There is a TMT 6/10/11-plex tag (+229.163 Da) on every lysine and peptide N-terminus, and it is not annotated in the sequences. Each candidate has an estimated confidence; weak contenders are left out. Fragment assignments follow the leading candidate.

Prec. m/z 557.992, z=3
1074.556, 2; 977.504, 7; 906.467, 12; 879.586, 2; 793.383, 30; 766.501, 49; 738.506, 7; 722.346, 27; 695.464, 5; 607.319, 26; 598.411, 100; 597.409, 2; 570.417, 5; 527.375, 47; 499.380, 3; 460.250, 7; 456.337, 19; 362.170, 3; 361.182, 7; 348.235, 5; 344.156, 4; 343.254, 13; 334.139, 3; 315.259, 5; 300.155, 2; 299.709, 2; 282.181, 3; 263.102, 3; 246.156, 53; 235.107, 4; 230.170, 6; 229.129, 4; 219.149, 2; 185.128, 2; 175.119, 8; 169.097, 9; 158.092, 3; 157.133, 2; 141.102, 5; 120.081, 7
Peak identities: 120.081: F immonium, 141.102: int AP-CO, 157.133: int LA-CO, 158.092: y1-NH3, 169.097: int AP, 175.119: y1, 185.128: int LA, 229.129: y2-NH3, 230.170: tag ion, 235.107: int DF-CO, 246.156: y2, 263.102: int DF, 282.181: int PAL, 300.155: int LAD, 315.259: a1, 334.139: int ADF, 343.254: b1, 344.156: y3-NH3, 361.182: y3, 362.170: int DFV, 456.337: b2, 460.250: y4, 499.380: a3, 527.375: b3, 570.417: a4, 598.411: b4, 607.319: y5, 695.464: b5, 722.346: y6, 738.506: a6, 766.501: b6, 793.383: y7, 879.586: b7, 906.467: y8, 977.504: y9, 1074.556: y10
Proposed peptides:
1. ILAAPALADFVDAR - firm, 99%
Elemental formula: C74[13C]4H127N18[15N]O21
Explained intensity: 98%
Bonds covered: 13 of 13
Residues whose order the peaks leave open: none

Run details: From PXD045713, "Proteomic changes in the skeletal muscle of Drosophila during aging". The sample was obtained from Drosophila melanogaster. The protease used was trypsin. Note that the data were acquired on Orbitrap Fusion with HCD fragmentation.